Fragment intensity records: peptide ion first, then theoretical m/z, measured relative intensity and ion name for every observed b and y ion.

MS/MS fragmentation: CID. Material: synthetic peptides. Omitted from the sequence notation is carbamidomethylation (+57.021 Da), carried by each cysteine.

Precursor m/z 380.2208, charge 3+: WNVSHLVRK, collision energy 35
[147.113] 1 y1
[201.645] 1 y3++
[258.187] 6 y4++
[301.130] 7 b2
[303.214] 4 y2
[312.648] 2 b5++
[326.716] 2 y5++
[369.190] 100 b6++
[370.232] 20 y6++
[400.198] 1 b3
[402.282] 6 y3
[419.767] 45 y7++
[476.788] 37 y8++
[487.230] 1 b4
[496.775] 23 b8++
[515.366] 5 y4
[739.457] 1 y6

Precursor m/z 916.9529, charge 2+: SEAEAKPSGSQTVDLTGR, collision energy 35
[288.119] 2 b3
[417.162] 2 b4
[446.272] 6 y4
[488.199] 5 b5
[561.299] 2 y5
[609.310] 2 y12++
[616.294] 1 b6
[673.357] 4 y13++
[708.876] 8 y14++
[761.415] 2 y7
[773.397] 2 y15++
[808.916] 9 y16++
[829.897] 3 b17++
[889.474] 1 y8
[976.506] 2 y9
[1033.527] 3 y10
[1120.559] 3 y11
[1217.612] 100 y12
[1272.607] 1 b13
[1345.707] 4 y13
[1387.634] 8 b14
[1416.744] 2 y14

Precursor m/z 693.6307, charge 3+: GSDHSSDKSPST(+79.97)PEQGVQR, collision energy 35
[303.178] 2 y2
[397.147] 5 b4
[407.670] 19 b8++
[451.186] 2 b9++
[459.267] 11 y4
[484.179] 7 b5
[499.712] 5 b10++
[541.237] 1 y9++
[543.228] 3 b11++
[571.211] 3 b6
[587.326] 15 y5
[589.764] 20 y10++
[633.735] 14 b12++
[682.262] 20 b13++
[686.238] 5 b7
[697.327] 1 y12++
[716.369] 2 y6
[746.783] 2 b14++
[754.841] 2 y13++
[798.357] 6 y14++
[810.812] 1 b15++
[813.421] 100 y7
[814.333] 41 b8
[841.873] 12 y15++
[888.857] 2 b17++
[901.365] 6 b9
[910.402] 1 y16++
[952.887] 1 b18++
[967.916] 3 y17++
[994.435] 1 y8
[1081.467] 1 y9
[1085.449] 1 b11
[1178.520] 1 y10
[1266.463] 2 b12

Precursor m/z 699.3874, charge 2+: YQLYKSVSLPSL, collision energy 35
[219.134] 2 y2
[292.129] 8 b2
[316.187] 48 y3
[405.213] 6 b3
[429.271] 6 y4
[497.284] 7 y9++
[516.303] 4 y5
[541.798] 4 b9++
[553.826] 3 y10++
[568.277] 7 b4
[590.324] 4 b10++
[615.371] 3 y6
[617.856] 2 y11++
[633.840] 13 b11++
[783.404] 2 b6
[830.498] 6 y8
[882.472] 12 b7
[969.504] 9 b8
[993.562] 11 y9
[1082.588] 100 b9
[1106.646] 22 y10

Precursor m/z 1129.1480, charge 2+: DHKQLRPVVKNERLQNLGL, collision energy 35
[813.494] 4 y7
[921.526] 1 b15++
[939.058] 1 y16++
[942.537] 1 y8
[978.548] 1 b16++
[1003.105] 2 y17++
[1063.601] 14 b18++
[1071.635] 100 y18++
[1073.621] 4 b9
[1444.802] 2 b12
[1479.864] 5 y13

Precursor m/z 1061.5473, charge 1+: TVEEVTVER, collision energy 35
[304.162] 1 y2
[330.166] 3 b3
[403.230] 4 y3
[459.209] 9 b4
[504.278] 7 y4
[558.277] 5 b5
[603.346] 68 y5
[659.325] 10 b6
[732.389] 100 y6
[758.393] 4 b7
[861.431] 4 y7
[887.436] 4 b8
[960.500] 4 y8

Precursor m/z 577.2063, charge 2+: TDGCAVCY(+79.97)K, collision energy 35
[217.082] 13 b2
[274.103] 5 b3
[325.124] 3 y4++
[390.142] 15 y2
[434.134] 11 b4
[440.658] 6 y6++
[469.169] 46 y7++
[505.171] 11 b5
[526.682] 12 y8++
[550.173] 100 y3
[604.240] 14 b6
[649.242] 65 y4
[720.279] 63 y5
[764.270] 3 b7
[880.309] 10 y6
[937.331] 50 y7
[1007.300] 3 b8
[1052.358] 3 y8

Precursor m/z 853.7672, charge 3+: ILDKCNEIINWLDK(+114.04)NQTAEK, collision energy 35
[276.155] 6 y2
[342.202] 5 b3
[347.193] 12 y3
[372.689] 1 b6++
[437.210] 5 b7++
[448.240] 20 y4
[466.743] 18 y7++
[470.297] 5 b4
[493.752] 4 b8++
[524.257] 11 y8++
[550.294] 6 b9++
[576.299] 12 y5
[580.799] 16 y9++
[607.316] 9 b10++
[630.328] 15 b5
[673.839] 38 y10++
[690.342] 44 y6
[700.356] 37 b11++
[730.860] 38 y11++
[744.371] 9 b6
[756.898] 9 b12++
[787.402] 17 y12++
[814.411] 9 b13++
[843.944] 5 y13++
[873.413] 33 b7
[908.465] 4 y14++
[932.480] 39 y7
[935.480] 12 b14++
[965.487] 7 y15++
[986.498] 43 b8
[992.501] 9 b15++
[1045.502] 27 y16++
[1047.506] 100 y8
[1056.531] 13 b16++
[1099.582] 55 b9
[1107.055] 10 b17++
[1109.550] 15 y17++
[1142.573] 15 b18++
[1160.591] 50 y9
[1167.063] 37 y18++
[1207.094] 22 b19++
[1213.625] 28 b10
[1223.605] 6 y19++
[1346.670] 15 y10
[1399.704] 12 b11
[1460.713] 15 y11
[1512.788] 6 b12
[1573.797] 4 y12
[1627.815] 9 b13

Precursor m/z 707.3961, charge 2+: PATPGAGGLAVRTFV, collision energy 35
[270.145] 13 b3
[366.202] 1 y3
[424.219] 1 b5
[495.256] 4 b6
[522.303] 13 y4
[524.301] 2 y11++
[524.799] 4 b12++
[552.278] 1 b7
[572.827] 100 y12++
[575.322] 3 b13++
[609.299] 1 b8
[621.372] 10 y5
[623.351] 59 y13++
[648.857] 28 b14++
[658.870] 2 y14++
[692.409] 14 y6
[722.383] 2 b9
[793.420] 3 b10
[805.493] 4 y7
[862.515] 9 y8
[892.489] 5 b11
[919.536] 18 y9
[990.573] 7 y10
[1047.595] 7 y11
[1048.590] 6 b12
[1144.647] 67 y12
[1149.637] 1 b13
[1245.695] 7 y13
[1316.732] 1 y14

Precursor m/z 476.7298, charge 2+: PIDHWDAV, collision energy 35
[189.123] 7 y2
[211.144] 3 b2
[304.150] 2 y3
[325.158] 3 b5++
[326.171] 2 b3
[382.672] 58 b6++
[418.190] 100 b7++
[428.203] 2 y7++
[463.230] 11 b4
[490.230] 4 y4
[627.289] 1 y5
[649.309] 9 b5
[742.315] 10 y6
[764.336] 21 b6
[835.373] 37 b7
[855.400] 3 y7

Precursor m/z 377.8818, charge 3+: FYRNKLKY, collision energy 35
[182.081] 47 y1
[212.134] 2 y3++
[234.124] 2 b3++
[276.181] 4 y4++
[291.145] 2 b4++
[310.176] 8 y2
[311.139] 17 b2
[333.203] 11 y5++
[355.193] 15 b5++
[411.253] 36 y6++
[411.735] 33 b6++
[423.260] 18 y3
[467.240] 40 b3
[475.782] 100 b7++
[492.785] 92 y7++
[551.355] 2 y4
[581.283] 6 b4
[709.378] 6 b5
[822.462] 11 b6

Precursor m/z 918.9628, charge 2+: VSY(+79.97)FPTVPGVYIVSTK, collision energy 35
[335.193] 1 y3
[430.137] 4 b3
[434.261] 1 y4
[577.206] 11 b4
[630.864] 2 y12++
[704.398] 1 y13++
[710.408] 3 y6
[775.306] 4 b6
[866.498] 1 y8
[874.375] 42 b7
[963.551] 100 y9
[1062.619] 5 y10
[1127.517] 2 b10
[1163.667] 2 y11
[1260.720] 35 y12
[1403.665] 1 b12
[1407.788] 4 y13
[1502.733] 2 b13

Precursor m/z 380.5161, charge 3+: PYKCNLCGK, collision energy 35
[147.113] 2 y1
[204.134] 3 y2
[261.123] 4 b2
[275.128] 2 b4++
[332.150] 2 b5++
[364.165] 24 y3
[388.692] 3 b6++
[440.212] 18 y7++
[468.707] 2 b7++
[477.249] 10 y4
[497.218] 2 b8++
[521.744] 100 y8++
[549.249] 3 b4
[591.292] 3 y5
[751.323] 10 y6